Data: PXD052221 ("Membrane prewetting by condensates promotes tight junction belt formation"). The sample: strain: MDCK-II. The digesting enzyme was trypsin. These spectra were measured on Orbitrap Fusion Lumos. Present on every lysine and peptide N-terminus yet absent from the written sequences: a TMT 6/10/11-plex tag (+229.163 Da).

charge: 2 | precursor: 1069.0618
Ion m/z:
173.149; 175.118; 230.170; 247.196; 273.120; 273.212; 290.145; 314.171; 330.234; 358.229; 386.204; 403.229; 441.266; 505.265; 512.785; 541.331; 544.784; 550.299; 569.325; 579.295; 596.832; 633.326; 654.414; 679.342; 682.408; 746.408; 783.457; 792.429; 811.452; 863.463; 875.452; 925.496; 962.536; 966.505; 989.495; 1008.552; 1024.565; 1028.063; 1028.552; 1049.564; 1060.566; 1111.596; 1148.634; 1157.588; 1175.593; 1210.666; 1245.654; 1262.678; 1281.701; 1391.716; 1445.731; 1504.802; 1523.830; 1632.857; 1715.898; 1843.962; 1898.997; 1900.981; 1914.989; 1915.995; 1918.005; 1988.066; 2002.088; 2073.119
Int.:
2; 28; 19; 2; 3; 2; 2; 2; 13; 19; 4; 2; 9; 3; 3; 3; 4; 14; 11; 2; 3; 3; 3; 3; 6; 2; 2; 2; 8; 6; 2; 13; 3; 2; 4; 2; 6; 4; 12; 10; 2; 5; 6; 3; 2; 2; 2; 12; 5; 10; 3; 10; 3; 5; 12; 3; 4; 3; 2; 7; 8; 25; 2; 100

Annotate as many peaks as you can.
m/z 175.118: y1 +R
m/z 290.145: y2 +D
m/z 403.229: y3 +L
m/z 550.299: y4 +F
m/z 679.342: y5 +E
m/z 792.429: y6 +L
m/z 863.463: y7 +A
m/z 962.536: y8 +V
m/z 1049.564: y9 +S
m/z 1148.634: y10 +V
m/z 1262.678: y11 +N
m/z 1391.716: y12 +E
m/z 1504.802: y13 +L
m/z 1632.857: y14 +Q
m/z 358.229: b1 +Q
m/z 505.265: b2 +M[Oxidation]
m/z 633.326: b3 +Q
m/z 746.408: b4 +L
m/z 875.452: b5 +E
m/z 989.495: b6 +N
m/z 1175.593: b8 +VS
m/z 273.120: y2-NH3
m/z 386.204: y3-NH3
m/z 1245.654: y11-NH3
m/z 1715.898: y15-CH4SO
m/z 441.266: b2-CH4SO
m/z 569.325: b3-CH4SO
m/z 682.408: b4-CH4SO
m/z 811.452: b5-CH4SO
m/z 925.496: b6-CH4SO
m/z 1024.565: b7-CH4SO
m/z 1111.596: b8-CH4SO
m/z 1157.588: b8-H2O
m/z 1210.666: b9-CH4SO
m/z 1281.701: b10-CH4SO
m/z 1523.830: b12-CH4SO
m/z 1898.997: b15-CH4SO
m/z 330.234: a1
m/z 314.171: internal ALE
m/z 230.170: intact tag

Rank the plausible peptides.
QM[Oxidation]QLENVSVALEFLDR
ID confidence: confident

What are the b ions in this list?
b1, b2, b3, b4, b5, b6 and b8.